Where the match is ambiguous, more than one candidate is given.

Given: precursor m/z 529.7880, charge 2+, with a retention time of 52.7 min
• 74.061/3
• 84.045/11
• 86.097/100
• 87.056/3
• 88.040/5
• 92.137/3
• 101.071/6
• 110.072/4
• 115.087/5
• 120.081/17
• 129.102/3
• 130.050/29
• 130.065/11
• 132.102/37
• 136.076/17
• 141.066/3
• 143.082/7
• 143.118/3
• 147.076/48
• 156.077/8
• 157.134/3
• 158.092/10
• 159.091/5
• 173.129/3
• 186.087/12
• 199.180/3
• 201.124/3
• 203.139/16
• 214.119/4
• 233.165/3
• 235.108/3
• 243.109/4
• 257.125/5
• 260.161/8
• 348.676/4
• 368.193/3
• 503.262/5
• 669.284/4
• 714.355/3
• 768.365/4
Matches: {"NAGWLTAAAAL": "99%"}
Modifications: none | Monoisotopic mass: 1057.5556 Da | Intensity explained: 49% | Bonds covered: 5 of 10 | Organism: Acetivibrio thermocellus | Observed mass: 1057.561 Da | Residues whose order the peaks leave open: N1-A2, W4-A7
Interpreted peaks: 132.102 = y(1); 203.139 = y(2); 186.087 = b(2); 243.109 = b(3); 714.355 = b(7); 768.365 = b(8)-NH3; 87.056 = a(1); 158.092 = a(2); 115.087 = internal AA-CO; 143.082 = internal AA; 214.119 = internal AAA; 74.061 = imm T; 86.097 = imm L/I; 159.091 = imm W

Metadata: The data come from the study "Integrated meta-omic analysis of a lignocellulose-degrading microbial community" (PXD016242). Sample details: organism: SEM1b microbial consortium (Ruminiclostridium thermocellum, Coprothermobacter proteolyticus, Methanothermobacter thermautotrophicus and others); material: cells from culture; medium: spruce cellulose medium; time: 38 h. Digest: trypsin. Precursors were fragmented using HCD; instrument: Q Exactive.